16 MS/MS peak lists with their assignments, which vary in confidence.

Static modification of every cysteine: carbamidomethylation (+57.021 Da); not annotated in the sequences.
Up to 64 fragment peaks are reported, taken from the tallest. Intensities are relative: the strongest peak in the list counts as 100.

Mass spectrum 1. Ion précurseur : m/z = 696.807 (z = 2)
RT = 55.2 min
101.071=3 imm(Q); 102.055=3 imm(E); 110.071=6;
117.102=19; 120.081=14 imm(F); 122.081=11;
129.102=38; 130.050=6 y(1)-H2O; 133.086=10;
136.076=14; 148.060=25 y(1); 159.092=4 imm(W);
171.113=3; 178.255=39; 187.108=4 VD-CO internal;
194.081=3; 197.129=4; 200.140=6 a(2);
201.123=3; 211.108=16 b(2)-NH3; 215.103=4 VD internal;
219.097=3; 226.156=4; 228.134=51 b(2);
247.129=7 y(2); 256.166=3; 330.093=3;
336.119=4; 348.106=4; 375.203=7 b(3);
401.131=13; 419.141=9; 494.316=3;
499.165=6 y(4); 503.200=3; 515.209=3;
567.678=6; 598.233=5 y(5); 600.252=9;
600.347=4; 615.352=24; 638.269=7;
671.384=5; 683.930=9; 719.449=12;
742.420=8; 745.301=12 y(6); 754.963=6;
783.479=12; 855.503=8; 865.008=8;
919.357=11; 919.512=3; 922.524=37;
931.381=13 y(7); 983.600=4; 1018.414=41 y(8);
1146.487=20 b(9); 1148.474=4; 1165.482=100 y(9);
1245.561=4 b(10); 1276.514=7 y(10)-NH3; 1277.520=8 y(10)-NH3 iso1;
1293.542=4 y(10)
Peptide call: VQFSWFVDDVE plus a sodium ion in place of a proton (+21.982 Da), site not determined [probable]

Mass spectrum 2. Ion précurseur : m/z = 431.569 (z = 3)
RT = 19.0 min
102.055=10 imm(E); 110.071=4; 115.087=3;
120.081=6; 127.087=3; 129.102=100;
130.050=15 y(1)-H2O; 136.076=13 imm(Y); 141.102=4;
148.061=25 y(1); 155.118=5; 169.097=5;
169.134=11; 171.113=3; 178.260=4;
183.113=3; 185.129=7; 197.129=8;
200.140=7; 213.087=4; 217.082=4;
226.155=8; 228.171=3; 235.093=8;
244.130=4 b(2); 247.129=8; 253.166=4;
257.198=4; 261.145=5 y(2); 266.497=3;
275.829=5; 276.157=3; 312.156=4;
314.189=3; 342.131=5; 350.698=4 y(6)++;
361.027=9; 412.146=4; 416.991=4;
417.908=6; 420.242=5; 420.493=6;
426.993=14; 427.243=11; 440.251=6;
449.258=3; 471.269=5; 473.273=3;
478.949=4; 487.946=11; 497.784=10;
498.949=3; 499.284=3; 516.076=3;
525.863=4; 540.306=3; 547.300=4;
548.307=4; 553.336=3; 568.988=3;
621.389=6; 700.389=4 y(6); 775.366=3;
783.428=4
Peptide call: KDGYKPDVKIE picked at isotope +1 [likely]

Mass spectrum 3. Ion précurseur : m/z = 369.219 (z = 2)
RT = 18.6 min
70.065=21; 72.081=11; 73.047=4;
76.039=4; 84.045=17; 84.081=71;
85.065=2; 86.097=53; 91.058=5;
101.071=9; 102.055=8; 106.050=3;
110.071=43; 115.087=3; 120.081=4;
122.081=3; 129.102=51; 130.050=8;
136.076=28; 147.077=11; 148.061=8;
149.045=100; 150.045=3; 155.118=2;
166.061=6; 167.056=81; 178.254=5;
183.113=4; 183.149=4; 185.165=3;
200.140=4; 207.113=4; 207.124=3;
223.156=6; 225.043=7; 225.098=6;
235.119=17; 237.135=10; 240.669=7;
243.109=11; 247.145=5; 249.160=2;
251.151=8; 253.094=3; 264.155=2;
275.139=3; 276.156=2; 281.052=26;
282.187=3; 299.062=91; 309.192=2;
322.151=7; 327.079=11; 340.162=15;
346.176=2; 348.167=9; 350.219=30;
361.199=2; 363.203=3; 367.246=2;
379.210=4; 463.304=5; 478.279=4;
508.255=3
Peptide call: no reliable match

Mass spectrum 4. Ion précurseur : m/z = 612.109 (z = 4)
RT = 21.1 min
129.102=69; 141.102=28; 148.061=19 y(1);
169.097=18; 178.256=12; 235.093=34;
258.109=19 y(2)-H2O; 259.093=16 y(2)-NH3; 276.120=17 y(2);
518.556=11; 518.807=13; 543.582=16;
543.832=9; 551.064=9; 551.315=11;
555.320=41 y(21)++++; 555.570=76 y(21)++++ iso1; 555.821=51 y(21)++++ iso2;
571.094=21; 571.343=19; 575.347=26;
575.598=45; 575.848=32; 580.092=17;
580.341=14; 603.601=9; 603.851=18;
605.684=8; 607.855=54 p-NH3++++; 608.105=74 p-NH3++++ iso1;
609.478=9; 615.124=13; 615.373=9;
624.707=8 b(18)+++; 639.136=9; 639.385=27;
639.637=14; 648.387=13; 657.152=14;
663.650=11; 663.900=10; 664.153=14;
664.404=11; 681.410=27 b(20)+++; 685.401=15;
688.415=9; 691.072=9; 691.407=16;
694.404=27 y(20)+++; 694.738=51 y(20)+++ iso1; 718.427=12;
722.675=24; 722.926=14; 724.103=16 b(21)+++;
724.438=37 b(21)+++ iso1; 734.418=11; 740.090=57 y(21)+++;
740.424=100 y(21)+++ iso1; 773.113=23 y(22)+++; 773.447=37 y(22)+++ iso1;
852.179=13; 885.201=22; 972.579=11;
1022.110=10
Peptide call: KVHGSLARAGKVRGQTPKVAKQE [probable]
Intensity explained: 50%
Cleavages seen: 7 of 22
Protein's organism: Homo sapiens
Cleavage: one end was not made by the enzyme
Residues the ladder does not order: G4-K18, V19-A20

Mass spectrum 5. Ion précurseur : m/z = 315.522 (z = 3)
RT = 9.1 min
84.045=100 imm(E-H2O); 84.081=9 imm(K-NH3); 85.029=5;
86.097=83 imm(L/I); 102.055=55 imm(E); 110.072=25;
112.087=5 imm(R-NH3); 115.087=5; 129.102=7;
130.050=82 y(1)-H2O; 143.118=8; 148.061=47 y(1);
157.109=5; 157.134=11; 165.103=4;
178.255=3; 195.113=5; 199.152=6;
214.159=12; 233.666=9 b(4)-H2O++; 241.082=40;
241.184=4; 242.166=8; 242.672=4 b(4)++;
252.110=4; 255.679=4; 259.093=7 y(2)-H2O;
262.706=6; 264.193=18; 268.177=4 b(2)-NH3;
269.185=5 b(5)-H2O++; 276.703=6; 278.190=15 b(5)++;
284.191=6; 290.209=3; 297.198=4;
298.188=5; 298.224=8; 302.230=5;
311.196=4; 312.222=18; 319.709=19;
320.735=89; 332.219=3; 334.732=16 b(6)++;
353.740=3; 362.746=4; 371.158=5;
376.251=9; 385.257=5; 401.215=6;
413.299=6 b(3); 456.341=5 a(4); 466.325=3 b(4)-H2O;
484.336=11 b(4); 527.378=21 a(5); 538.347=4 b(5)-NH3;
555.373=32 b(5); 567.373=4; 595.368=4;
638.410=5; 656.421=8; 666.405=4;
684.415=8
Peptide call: RKKAAIEE [confident]
Intensity explained: 56%
Cleavages seen: 5 of 7
Protein's organism: Homo sapiens
Residues the ladder does not order: R1-K3

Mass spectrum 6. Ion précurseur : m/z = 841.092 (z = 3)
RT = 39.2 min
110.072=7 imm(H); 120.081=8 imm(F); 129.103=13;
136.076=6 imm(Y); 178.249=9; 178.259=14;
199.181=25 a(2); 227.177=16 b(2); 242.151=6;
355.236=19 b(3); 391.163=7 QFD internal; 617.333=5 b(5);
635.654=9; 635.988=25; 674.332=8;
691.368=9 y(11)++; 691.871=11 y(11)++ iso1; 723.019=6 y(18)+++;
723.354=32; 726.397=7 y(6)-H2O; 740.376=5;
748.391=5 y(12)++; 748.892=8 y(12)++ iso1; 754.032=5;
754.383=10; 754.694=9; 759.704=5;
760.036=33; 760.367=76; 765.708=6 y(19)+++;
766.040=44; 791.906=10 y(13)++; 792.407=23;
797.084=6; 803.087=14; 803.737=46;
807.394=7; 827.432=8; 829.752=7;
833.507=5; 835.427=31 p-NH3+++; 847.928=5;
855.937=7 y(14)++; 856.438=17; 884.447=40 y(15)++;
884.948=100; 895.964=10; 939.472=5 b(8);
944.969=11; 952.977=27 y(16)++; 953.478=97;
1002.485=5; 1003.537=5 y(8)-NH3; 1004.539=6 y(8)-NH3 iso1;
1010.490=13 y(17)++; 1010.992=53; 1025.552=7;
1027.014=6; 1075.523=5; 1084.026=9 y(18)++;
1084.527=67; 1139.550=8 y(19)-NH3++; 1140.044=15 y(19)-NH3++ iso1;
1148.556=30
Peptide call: LLQFDHGQSNPTYYIRLANRD [probable]
Intensity explained: 28%
Cleavages seen: 9 of 20
Protein's organism: Homo sapiens
Cleavage: one end was not made by the enzyme
Residues the ladder does not order: P11-D21

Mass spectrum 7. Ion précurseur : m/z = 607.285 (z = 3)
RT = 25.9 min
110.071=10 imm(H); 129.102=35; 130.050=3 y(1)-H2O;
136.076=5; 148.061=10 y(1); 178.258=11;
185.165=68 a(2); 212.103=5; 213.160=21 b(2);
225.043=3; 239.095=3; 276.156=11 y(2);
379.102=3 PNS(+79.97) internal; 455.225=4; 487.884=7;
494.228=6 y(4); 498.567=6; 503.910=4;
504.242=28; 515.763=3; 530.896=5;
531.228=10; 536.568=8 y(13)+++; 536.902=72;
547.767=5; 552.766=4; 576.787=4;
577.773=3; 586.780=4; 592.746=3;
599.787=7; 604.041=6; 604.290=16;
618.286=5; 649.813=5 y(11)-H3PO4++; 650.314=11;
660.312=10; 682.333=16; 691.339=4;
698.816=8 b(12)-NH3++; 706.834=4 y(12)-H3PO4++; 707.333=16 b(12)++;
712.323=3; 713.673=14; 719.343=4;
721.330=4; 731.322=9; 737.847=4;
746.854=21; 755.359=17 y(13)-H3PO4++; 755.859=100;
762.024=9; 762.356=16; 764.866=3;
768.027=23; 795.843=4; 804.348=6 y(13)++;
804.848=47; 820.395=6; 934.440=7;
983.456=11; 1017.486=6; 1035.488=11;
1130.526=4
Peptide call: IVPNS(+79.97)AEERLHSMKE [likely]; IVPNSAEERLHS(+79.97)MKE [unlikely]
Protein's organism: Bos taurus

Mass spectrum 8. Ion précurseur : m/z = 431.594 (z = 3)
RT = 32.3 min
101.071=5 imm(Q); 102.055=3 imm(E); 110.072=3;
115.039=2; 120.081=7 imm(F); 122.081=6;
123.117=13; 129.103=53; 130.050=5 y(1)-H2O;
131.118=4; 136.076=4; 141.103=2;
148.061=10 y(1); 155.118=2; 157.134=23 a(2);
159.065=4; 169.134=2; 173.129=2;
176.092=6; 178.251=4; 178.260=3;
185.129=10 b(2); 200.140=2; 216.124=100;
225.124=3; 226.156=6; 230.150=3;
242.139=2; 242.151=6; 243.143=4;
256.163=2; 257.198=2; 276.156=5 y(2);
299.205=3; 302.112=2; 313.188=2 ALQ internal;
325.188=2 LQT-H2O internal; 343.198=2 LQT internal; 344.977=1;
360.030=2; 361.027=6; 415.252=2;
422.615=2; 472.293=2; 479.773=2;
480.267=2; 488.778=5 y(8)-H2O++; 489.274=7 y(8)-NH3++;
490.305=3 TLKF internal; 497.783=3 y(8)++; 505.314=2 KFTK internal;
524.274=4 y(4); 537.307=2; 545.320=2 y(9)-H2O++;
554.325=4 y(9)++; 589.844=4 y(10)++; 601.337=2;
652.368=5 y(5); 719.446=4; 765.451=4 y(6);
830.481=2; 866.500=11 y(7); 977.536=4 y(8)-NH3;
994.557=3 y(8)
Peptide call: LALQTLKFTKE picked at isotope +1 [confident]
Intensity explained: 33%
Cleavages seen: 9 of 10
Protein's organism: Homo sapiens
Residues the ladder does not order: F8-T9

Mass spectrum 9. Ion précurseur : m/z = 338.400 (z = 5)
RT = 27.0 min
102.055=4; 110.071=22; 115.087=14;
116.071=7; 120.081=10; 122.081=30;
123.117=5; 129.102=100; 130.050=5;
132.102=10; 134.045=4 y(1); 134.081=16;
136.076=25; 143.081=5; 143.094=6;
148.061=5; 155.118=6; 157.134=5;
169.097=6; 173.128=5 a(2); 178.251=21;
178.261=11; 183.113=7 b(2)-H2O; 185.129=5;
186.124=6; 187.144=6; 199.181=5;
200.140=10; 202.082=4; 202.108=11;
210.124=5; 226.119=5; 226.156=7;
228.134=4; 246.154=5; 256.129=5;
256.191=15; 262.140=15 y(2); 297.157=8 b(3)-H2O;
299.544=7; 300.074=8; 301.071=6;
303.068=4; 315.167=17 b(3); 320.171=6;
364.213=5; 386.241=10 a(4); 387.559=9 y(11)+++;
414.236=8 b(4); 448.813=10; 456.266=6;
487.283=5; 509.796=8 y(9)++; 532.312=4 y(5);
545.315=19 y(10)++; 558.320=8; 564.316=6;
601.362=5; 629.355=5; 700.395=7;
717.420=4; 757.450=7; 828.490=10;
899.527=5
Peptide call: LSNVLAAMRKAAAKKD picked at isotope +1 [confident]
Intensity explained: 18%
Cleavages seen: 8 of 15
Protein's organism: Homo sapiens
Residues the ladder does not order: L1-N3, M8-A11, A12-K14

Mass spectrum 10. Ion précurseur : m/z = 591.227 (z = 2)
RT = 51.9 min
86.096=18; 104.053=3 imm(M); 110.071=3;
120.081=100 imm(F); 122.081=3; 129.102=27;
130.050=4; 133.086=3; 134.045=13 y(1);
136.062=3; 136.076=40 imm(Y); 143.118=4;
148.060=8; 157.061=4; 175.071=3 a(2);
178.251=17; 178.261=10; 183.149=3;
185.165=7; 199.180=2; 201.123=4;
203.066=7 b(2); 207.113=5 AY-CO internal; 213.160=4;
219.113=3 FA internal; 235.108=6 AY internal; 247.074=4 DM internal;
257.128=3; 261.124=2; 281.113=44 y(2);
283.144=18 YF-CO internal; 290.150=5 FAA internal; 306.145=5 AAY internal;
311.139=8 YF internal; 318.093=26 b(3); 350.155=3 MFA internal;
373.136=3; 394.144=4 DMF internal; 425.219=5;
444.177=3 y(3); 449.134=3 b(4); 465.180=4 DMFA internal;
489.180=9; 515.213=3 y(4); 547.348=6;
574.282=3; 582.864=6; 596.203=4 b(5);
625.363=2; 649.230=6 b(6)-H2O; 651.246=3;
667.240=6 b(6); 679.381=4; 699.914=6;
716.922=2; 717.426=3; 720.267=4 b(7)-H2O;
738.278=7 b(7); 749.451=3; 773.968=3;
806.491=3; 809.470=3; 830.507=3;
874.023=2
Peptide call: SDDMFAAYFD [confident]
Intensity explained: 63%
Cleavages seen: 8 of 9
Protein's organism: Homo sapiens
Cleavage: one end was not made by the enzyme
Residues the ladder does not order: S1-D2

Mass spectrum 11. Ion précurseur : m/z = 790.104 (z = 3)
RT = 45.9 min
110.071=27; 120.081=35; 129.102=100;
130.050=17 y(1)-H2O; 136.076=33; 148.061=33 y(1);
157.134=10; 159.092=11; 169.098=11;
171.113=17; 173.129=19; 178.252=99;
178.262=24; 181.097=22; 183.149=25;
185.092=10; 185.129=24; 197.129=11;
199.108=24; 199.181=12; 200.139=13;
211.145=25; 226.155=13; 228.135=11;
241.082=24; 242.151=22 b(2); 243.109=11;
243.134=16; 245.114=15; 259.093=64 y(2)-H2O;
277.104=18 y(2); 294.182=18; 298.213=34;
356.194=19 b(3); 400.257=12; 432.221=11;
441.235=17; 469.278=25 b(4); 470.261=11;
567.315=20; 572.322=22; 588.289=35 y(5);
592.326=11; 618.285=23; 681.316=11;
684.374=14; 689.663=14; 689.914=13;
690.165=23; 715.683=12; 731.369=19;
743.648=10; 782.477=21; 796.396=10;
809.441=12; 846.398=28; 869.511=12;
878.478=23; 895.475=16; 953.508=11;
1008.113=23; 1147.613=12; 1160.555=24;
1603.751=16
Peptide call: LQNLLTTQSPSVKSLAVPTIEE [probable]
Intensity explained: 17%
Cleavages seen: 6 of 21
Protein's organism: Homo sapiens
Cleavage: one end was not made by the enzyme
Residues the ladder does not order: L1-Q2, L5-V17, P18-I20

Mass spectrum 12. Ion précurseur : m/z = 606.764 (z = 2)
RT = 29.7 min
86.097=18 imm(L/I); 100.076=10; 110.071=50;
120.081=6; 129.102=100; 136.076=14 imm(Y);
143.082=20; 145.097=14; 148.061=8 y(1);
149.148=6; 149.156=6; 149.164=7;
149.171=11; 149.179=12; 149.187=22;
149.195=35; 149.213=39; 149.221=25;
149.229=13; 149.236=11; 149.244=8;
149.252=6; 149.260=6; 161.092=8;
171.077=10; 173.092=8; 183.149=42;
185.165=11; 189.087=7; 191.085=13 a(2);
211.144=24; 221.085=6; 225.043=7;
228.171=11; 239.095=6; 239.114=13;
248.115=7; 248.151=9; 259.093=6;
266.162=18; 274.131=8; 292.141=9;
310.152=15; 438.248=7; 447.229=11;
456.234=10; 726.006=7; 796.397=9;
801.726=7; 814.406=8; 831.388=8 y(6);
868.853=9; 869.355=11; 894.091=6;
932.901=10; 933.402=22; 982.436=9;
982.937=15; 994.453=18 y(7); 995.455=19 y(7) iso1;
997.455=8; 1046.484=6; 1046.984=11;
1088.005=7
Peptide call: SMYQIKYEE, carrying a sodium ion in place of a proton (+21.982 Da) at an undetermined site [unlikely]

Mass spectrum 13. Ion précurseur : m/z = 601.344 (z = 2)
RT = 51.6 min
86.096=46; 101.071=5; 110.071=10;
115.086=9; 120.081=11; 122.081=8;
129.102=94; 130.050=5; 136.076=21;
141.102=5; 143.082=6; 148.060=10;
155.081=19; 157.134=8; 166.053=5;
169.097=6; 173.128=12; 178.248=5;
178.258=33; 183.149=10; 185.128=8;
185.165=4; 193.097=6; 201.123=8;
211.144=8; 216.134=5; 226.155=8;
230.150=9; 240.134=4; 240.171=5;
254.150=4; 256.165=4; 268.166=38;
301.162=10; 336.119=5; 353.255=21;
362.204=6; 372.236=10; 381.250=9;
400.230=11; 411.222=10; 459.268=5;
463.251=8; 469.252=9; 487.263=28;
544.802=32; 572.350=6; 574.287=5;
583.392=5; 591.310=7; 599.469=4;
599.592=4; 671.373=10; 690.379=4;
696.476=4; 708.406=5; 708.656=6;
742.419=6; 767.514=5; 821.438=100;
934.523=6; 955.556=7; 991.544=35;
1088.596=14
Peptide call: unassigned

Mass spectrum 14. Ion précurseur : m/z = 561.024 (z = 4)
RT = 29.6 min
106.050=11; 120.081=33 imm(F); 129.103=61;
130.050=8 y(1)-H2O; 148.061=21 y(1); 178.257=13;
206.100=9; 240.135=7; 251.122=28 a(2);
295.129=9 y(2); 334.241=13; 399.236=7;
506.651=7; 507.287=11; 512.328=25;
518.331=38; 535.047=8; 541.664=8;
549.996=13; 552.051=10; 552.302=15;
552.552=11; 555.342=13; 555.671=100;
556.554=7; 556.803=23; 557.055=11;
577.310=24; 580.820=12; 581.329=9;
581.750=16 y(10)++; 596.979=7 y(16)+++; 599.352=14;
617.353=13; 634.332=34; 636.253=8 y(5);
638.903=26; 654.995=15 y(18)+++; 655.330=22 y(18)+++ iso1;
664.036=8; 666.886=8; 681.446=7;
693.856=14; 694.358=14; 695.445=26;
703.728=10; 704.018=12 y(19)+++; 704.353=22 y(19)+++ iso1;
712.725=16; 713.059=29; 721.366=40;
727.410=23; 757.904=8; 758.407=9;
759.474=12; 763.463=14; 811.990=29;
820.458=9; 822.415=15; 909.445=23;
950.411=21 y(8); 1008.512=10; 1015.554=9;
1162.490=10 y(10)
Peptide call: MFSSSAKIVKPN(+0.98)GEKPDEFE [probable]
Intensity explained: 21%
Cleavages seen: 8 of 19
Protein's organism: Homo sapiens
Residues the ladder does not order: S5-K10, P11-N12, G13-K15, P16-E18

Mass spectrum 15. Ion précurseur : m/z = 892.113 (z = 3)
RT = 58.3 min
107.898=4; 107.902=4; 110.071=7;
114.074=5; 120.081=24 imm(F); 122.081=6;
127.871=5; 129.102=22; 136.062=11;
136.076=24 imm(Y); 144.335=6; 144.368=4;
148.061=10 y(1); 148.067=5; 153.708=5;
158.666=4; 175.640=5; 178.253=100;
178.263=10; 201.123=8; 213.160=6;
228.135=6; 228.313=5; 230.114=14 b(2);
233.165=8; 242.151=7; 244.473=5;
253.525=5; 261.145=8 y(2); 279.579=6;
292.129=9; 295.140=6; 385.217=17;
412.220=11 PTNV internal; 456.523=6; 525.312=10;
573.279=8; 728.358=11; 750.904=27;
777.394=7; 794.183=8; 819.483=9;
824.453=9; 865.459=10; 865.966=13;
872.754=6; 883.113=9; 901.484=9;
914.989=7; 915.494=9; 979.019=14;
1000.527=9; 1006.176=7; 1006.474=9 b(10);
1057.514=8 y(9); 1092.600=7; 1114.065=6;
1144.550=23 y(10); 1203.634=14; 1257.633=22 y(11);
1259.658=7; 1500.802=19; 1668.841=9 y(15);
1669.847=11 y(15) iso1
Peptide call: TQAGDVSAYIPTNVISITDGQIFLE with a sodium ion in place of a proton (+21.982 Da); the site is not settled [possible]

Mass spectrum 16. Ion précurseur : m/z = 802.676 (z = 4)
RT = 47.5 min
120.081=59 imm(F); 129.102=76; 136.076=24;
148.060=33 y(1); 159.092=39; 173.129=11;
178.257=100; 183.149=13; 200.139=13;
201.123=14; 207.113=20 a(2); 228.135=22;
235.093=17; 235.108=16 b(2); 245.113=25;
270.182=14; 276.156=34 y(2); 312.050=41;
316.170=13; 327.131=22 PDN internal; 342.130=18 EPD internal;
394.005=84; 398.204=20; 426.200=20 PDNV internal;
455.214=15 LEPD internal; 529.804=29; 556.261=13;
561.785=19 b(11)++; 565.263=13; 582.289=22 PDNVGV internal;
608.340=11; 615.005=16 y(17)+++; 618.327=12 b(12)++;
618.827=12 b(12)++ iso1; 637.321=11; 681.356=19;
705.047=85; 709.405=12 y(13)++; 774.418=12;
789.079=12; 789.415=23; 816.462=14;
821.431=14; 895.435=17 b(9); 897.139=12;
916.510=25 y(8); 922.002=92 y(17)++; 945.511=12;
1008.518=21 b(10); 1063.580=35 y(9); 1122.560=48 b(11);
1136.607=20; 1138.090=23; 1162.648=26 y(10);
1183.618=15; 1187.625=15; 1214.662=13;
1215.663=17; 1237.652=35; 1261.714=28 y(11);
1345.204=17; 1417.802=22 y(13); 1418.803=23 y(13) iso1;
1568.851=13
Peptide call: FSSGLKGMSLNLEPDNVGVVVFGNDKLIKE picked at isotope +1 [probable]
Intensity explained: 41%
Cleavages seen: 13 of 29
Protein's organism: Homo sapiens
Residues the ladder does not order: F1-S2, S3-S9, P14-V17, G18-V19, G23-I28

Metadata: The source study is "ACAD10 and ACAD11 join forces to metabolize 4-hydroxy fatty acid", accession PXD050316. The biological source of the sample is Homo sapiens. The sample: material: cell lysate affinity pull-down; extract: anti-HA pull-down. The proteins underwent Glu-C digestion. Mass spectrometer: Orbitrap Fusion Lumos. Fragmentation method: HCD.